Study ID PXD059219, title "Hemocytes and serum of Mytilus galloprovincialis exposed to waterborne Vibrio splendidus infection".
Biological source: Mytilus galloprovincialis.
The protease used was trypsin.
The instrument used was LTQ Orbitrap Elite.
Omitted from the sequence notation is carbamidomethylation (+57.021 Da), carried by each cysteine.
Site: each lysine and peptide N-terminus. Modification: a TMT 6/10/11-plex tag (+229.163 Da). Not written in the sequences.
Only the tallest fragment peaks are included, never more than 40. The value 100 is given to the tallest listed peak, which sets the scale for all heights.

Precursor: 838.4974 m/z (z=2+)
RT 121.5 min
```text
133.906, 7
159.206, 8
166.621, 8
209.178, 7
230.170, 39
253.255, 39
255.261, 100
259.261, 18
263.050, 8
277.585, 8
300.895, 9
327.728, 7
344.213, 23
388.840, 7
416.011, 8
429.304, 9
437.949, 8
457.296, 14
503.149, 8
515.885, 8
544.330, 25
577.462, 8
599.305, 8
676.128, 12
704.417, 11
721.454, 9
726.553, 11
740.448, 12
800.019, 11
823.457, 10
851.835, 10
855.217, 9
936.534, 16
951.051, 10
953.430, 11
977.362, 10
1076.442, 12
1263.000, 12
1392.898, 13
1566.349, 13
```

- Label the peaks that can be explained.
  - y5, 823.457
- y6 +L, 936.534
- b1 +N, 344.213
- b2 +L, 457.296
- b3 +S, 544.330
- b5 +PV, 740.448
- a2, 429.304
- cleaved tag, 230.170

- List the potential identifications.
  NLSPVLTNMTK
How sure: very strong, 99%

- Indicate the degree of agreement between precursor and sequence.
  The calculated m/z equals 838.4945; accordingly, the error equals +3.5 ppm.

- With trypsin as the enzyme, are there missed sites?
  Missed sites: 0.